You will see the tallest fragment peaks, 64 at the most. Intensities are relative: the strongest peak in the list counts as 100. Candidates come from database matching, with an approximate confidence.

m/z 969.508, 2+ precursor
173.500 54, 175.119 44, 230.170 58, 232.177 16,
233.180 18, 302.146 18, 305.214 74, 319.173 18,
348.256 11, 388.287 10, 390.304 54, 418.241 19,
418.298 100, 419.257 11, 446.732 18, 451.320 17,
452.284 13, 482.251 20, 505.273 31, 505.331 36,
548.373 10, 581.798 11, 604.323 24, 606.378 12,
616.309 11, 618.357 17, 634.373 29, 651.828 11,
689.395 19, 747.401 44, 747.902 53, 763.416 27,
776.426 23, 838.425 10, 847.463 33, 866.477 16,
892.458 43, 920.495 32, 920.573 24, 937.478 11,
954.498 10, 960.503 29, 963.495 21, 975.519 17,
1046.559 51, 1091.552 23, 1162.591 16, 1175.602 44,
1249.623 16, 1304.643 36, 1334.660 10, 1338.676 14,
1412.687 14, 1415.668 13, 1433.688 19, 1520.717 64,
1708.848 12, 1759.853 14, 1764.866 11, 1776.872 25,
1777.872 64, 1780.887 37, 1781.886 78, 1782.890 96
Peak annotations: 175.12 = y(1), 319.17 = y(3), 418.24 = y(4), 505.27 = y(5), 618.36 = y(6), 689.40 = y(7), 776.43 = y(8), 847.46 = y(9), 975.52 = y(10), 1046.56 = y(11), 1175.60 = y(12), 1304.64 = y(13), 1433.69 = y(14), 1520.72 = y(15), 418.30 = b(1), 505.33 = b(2), 634.37 = b(3), 763.42 = b(4), 892.46 = b(5), 963.50 = b(6), 1091.55 = b(7), 1162.59 = b(8), 1249.62 = b(9), 302.15 = y(3)-NH3, 1415.67 = y(14)-H2O, 390.30 = a(1), 606.38 = a(3), 960.50 = prec-H2O(2+), 305.21 = tag ion
Rank 1: (tmtpro)-LSEEEAQASAISVGSR (99%)
Formula: C74[13C]7H137N21[15N]2O31
Calculated mass: 1937.0026 Da
Intensity explained: 52%
Backbone bonds with an ion: 14 of 15
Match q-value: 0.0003

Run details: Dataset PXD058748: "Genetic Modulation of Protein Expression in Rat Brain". Sample organism: Rattus norvegicus. Experimental condition: material: whole brain. Proteolysis was carried out with trypsin. How were the spectra acquired? On Orbitrap Fusion, using HCD.